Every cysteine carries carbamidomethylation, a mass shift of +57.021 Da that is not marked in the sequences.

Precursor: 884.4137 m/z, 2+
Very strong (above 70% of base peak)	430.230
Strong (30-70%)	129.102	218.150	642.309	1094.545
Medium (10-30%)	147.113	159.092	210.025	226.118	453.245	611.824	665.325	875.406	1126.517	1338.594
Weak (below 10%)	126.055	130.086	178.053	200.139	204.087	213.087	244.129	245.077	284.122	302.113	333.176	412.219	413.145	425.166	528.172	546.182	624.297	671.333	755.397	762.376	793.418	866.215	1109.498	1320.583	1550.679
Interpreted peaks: 430.23: y4, 218.15: y2, 1094.55: y10, 642.31: y6, 129.10: y1-H2O, 1338.59: b11, 159.09: immonium W, 875.41: p-H2O^2+, 665.33: internal PQNIPD, 226.12: internal PQ, 1126.52: b9, 147.11: y1, 453.25: internal PQNI, 611.82: y11^2+, 762.38: y13^2+, 546.18: b4, 244.13: internal DK, 413.15: b3-H2O, 284.12: internal PDA, 1320.58: b11-H2O, 302.11: internal DW, 412.22: y4-H2O, 200.14: y2-H2O, 130.09: y1-NH3, 213.09: internal PD, 245.08: b2, 1109.50: b9-NH3, 1550.68: b13, 528.17: b4-H2O, 425.17: internal PDPD, 333.18: y3, 755.40: y7, 624.30: y6-H2O
Candidates, best first:
#1 EDWDKPQNIPDPDAK	0.99
Modifications: none
Molecular formula: C77H114N20O28
Calculated monoisotopic mass: 1766.8111 Da
Precursor error: +1.0 ppm
Backbone bonds with an ion: 9 of 14
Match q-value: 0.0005
Protein's organism: Porites lobata
Neutral mass: 1766.813 Da
Specificity: one end was not made by the enzyme

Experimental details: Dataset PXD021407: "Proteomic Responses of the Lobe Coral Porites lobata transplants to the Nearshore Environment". Organism: Porites lobata. Conditions of this sample: material: coral fragment; extract: host S9 post-mitochondrial protein fraction, tryptic digest. Enzyme: trypsin. Spectra were recorded on Q Exactive using HCD fragmentation.